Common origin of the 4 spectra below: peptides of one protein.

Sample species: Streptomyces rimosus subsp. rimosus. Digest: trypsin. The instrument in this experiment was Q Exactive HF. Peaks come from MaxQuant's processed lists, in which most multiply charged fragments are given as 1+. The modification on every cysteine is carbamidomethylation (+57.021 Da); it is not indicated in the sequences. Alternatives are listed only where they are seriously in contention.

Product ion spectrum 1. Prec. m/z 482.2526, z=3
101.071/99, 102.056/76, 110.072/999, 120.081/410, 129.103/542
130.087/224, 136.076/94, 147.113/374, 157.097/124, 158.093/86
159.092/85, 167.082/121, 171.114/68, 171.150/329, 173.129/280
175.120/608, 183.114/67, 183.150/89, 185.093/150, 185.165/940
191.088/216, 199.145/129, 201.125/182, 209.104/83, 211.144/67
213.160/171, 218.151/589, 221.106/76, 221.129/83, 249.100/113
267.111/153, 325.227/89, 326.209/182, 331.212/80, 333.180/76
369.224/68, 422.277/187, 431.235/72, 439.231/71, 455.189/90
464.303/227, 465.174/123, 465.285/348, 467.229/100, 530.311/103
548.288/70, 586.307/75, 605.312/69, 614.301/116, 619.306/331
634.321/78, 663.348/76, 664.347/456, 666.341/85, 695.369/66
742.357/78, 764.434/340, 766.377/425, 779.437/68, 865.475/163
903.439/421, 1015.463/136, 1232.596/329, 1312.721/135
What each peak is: 147.113 -> y(1) +K, 218.151 -> y(2) +A, 333.180 -> y(3) +D, 619.306 -> y(7), 766.377 -> y(8) +F, 903.439 -> y(9) +H, 1232.596 -> y(12) +SLE, 666.341 -> y(13) 2+ +V, 213.160 -> b(2) +IV, 614.301 -> b(12) 2+, 129.103 -> y(1)-H2O, 130.087 -> y(1)-NH3, 201.125 -> y(2)-NH3, 1015.463 -> y(10)-NH3, 185.165 -> a(2), 249.100 -> int(EH-H2O), 267.111 -> int(EH), 467.229 -> int(SLEH), 102.056 -> imm(E), 110.072 -> imm(H), 120.081 -> imm(F)
Candidate: IVSLEHFGASADAK
ID confidence: 0.99

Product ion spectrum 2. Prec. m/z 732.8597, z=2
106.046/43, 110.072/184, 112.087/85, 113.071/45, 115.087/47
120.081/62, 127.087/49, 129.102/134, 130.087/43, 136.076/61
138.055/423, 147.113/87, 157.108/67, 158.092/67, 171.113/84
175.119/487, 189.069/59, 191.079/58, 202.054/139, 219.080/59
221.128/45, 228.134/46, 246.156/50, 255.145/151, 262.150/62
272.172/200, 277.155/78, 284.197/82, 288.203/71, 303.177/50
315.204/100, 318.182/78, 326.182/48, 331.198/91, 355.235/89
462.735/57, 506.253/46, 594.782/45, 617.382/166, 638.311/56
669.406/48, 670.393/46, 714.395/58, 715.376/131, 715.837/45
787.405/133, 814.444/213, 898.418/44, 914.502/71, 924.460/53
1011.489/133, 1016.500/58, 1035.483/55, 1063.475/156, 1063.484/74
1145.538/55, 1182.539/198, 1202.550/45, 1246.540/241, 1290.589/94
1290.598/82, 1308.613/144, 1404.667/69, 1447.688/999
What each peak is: 175.119 -> y(1) +R, 303.177 -> y(2) +Q, 1016.500 -> y(8), 1145.538 -> y(9) +E, 1308.613 -> y(10) +Y, 1063.475 -> b(8), 1290.598 -> b(10) +VQ, 157.108 -> y(1)-H2O, 158.092 -> y(1)-NH3, 1035.483 -> a(8), 110.072 -> imm(H), 112.087 -> imm(R-NH3), 136.076 -> imm(Y)
Candidate: RYEAYGWHVQR
ID confidence: 0.99

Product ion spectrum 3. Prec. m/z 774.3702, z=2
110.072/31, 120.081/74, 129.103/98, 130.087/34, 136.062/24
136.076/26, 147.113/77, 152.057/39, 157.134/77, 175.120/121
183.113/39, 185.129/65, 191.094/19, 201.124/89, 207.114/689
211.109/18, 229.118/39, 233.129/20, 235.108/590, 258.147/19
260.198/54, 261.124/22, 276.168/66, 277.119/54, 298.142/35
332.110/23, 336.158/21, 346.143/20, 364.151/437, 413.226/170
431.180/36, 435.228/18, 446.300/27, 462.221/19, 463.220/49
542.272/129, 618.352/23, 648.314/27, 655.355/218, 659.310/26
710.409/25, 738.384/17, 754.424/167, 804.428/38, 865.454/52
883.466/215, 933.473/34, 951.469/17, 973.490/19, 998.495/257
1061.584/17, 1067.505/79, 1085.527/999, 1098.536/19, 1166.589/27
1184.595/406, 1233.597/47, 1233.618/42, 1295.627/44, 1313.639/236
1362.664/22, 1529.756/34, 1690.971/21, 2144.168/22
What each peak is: 175.120 -> y(1) +R, 276.168 -> y(2) +T, 413.226 -> y(3) +H, 542.272 -> y(4) +E, 655.355 -> y(5) +L, 754.424 -> y(6) +V, 883.466 -> y(7) +E, 998.495 -> y(8) +D, 1085.527 -> y(9) +S, 1184.595 -> y(10) +V, 1313.639 -> y(11) +E, 235.108 -> b(2) +SF, 364.151 -> b(3) +E, 463.220 -> b(4) +V, 865.454 -> y(7)-H2O, 1166.589 -> y(10)-H2O, 1295.627 -> y(11)-H2O, 648.314 -> y(11)-H2O 2+, 346.143 -> b(3)-H2O, 207.114 -> a(2), 336.158 -> a(3), 435.228 -> a(4), 201.124 -> int(EV-CO), 211.109 -> int(EV-H2O), 229.118 -> int(EV), 277.119 -> int(FE), 332.110 -> int(SDE), 431.180 -> int(EVSD), 110.072 -> imm(H), 120.081 -> imm(F)
Candidate: SFEVSDEVLEHTR
ID confidence: 0.99

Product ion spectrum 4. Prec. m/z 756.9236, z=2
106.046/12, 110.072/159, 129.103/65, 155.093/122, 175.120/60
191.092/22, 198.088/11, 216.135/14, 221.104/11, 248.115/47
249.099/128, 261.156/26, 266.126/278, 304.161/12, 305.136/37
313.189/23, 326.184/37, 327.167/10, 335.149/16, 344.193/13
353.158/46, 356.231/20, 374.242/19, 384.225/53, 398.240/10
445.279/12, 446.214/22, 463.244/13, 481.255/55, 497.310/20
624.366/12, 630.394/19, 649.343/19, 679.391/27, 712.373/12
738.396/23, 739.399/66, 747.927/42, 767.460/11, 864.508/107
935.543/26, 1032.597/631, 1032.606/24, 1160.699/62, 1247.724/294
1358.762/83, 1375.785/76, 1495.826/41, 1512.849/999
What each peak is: 175.120 -> y(1) +R, 630.394 -> y(6), 767.460 -> y(7) +H, 864.508 -> y(8) +P, 935.543 -> y(9) +A, 1032.597 -> y(10) +P, 1160.699 -> y(11) +K, 1247.724 -> y(12) +S, 624.366 -> y(12) 2+, 1375.785 -> y(13) +Q, 266.126 -> b(2) +HQ, 353.158 -> b(3) +S, 481.255 -> b(4) +K, 649.343 -> b(6) +PA, 1358.762 -> y(13)-NH3, 679.391 -> y(13)-H2O 2+, 248.115 -> b(2)-H2O, 249.099 -> b(2)-NH3, 335.149 -> b(3)-H2O, 463.244 -> b(4)-H2O, 747.927 -> precursor-H2O 2+, 1512.849 -> precursor, 216.135 -> int(SK), 313.189 -> int(SKP), 326.184 -> int(QSK-H2O), 344.193 -> int(QSK), 384.225 -> int(SKPA), 110.072 -> imm(H)
Candidate: HQSKPAPHGLALTR
ID confidence: 0.99

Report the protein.
Transketolase (tkt, A0ABY3Z9W4).

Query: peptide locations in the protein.
RYEAYGWHVQR (219-229), SFEVSDEVLEHTR (303-315), HQSKPAPHGLALTR (534-547), IVSLEHFGASADAK (653-666).

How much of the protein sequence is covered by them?
52 of 692 residues, which is 8%.